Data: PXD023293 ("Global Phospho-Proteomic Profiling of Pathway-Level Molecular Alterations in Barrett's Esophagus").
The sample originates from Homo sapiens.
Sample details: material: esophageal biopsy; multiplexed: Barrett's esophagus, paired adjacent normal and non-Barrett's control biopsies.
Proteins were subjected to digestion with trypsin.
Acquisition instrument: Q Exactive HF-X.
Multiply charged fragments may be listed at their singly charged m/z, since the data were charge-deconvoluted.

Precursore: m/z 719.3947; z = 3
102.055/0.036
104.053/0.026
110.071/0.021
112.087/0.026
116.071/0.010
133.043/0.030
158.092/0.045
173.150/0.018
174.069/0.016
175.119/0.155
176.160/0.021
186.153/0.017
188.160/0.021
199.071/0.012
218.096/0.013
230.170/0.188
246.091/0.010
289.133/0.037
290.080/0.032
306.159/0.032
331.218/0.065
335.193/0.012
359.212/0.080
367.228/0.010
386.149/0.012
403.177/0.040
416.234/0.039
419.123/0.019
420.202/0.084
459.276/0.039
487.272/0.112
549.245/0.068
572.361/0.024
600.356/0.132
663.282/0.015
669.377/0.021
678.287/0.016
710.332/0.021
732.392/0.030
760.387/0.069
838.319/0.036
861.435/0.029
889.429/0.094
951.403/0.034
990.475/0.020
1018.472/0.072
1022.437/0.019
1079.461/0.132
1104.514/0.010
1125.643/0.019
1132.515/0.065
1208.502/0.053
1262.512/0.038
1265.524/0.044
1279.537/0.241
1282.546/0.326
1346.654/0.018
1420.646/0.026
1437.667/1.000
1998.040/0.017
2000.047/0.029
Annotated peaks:
110.071: immonium H
230.170: intact tag
367.228: b1
760.387: b10++
1125.643: b6
Sequences that fit:
  [TMT6plex]-HASQK[TMT6plex]DYSSGFGGK[TMT6plex] (uncertain, 60%)
Measured neutral mass: 2155.162 Da